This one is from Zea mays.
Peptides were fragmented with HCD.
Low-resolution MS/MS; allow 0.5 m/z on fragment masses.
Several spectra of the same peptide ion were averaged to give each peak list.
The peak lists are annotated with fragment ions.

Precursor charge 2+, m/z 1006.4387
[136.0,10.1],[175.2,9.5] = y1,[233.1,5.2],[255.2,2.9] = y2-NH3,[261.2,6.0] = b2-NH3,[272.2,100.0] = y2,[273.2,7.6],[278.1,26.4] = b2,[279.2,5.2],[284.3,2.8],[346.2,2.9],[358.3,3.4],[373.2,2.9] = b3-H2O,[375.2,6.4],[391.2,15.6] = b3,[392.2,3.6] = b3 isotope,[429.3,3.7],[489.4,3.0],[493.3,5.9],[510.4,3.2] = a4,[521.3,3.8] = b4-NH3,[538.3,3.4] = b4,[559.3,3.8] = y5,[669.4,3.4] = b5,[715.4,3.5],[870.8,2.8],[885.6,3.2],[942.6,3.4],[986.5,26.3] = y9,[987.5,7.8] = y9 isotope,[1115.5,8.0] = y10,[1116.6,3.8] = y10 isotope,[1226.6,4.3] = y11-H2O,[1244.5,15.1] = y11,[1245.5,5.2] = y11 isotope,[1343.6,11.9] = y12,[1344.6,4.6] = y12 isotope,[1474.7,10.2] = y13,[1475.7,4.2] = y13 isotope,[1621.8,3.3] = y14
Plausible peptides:
* YNLFMVEEPNSEGDDPR, very strong
Modified residues: none
Monoisotopic mass: 2010.8629 Da
Matched intensity: 81%
Order taken from the database: Y1-N2, P9-E12, G13-D15